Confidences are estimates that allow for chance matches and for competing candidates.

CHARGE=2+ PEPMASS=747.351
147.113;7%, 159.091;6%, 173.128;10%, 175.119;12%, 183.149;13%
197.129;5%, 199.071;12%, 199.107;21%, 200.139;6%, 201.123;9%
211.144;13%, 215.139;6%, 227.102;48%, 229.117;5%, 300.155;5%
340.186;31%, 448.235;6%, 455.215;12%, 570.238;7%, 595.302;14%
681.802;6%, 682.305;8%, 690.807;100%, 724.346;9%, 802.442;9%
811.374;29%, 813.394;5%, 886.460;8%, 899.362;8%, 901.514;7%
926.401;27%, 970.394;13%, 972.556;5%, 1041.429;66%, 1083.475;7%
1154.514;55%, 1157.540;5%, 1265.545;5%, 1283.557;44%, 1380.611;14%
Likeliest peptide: IPEIDDSEFC(+57.02)IR (confidence 0.99)
Elemental formula: C64H100N16O23S | Cleavages seen: 10 of 11 | Taxon: Homo sapiens | Order not shown by the fragments: C10-I11
What each peak is:
m/z 175.119: y1
m/z 183.149: a2
m/z 199.107: int PE-CO
m/z 201.123: int ID-CO
m/z 211.144: b2
m/z 227.102: int PE
m/z 229.117: int ID
m/z 340.186: b3
m/z 448.235: y3
m/z 455.215: int PEID
m/z 570.238: int PEIDD
m/z 595.302: y4
m/z 681.802: y11-H2O(2+)
m/z 682.305: y11-H2O(2+) M+1
m/z 690.807: y11(2+)
m/z 724.346: y5
m/z 811.374: y6
m/z 926.401: y7
m/z 1041.429: y8
m/z 1154.514: y9
m/z 1265.545: y10-H2O
m/z 1283.557: y10
m/z 1380.611: y11

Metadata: Species of origin: Homo sapiens. Acquired with HCD fragmentation.